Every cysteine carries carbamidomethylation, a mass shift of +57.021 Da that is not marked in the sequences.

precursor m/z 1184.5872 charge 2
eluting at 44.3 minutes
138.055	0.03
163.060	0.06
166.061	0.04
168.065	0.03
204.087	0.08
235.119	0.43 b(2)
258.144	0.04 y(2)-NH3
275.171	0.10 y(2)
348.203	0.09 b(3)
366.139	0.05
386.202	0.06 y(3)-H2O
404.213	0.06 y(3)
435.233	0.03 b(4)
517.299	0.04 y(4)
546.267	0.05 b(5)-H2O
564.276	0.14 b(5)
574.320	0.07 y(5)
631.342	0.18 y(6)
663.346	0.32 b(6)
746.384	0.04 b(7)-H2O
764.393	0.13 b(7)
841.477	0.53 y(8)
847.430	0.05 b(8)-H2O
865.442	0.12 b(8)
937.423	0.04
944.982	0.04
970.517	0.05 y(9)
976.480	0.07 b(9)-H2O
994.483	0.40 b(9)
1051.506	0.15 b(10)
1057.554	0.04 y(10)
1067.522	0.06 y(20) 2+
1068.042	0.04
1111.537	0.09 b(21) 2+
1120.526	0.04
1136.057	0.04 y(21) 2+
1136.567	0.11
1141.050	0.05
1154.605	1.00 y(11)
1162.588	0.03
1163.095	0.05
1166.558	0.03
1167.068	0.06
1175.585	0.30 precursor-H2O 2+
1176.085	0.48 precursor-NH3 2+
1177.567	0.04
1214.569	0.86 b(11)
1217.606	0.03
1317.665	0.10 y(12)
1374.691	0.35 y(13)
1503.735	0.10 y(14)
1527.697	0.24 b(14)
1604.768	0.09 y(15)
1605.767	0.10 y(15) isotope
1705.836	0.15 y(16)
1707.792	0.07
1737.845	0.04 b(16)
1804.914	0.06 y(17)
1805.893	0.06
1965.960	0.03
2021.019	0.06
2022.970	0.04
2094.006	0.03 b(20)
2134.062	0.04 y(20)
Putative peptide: PHLSEVTTEGYPSEPLGGLEQK - 99%
Modified residues: none
Elemental formula: C104H162N26O37
Mass error: +0.2 ppm
Protein: Protein FAM234B (FAM234B, A2RU67)
Precursor neutral mass: 2367.160 Da
Order not fixed by the main ion series: P15-L16

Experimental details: The sample comes from Homo sapiens. The peptides result from digestion with trypsin. Fragmented by HCD.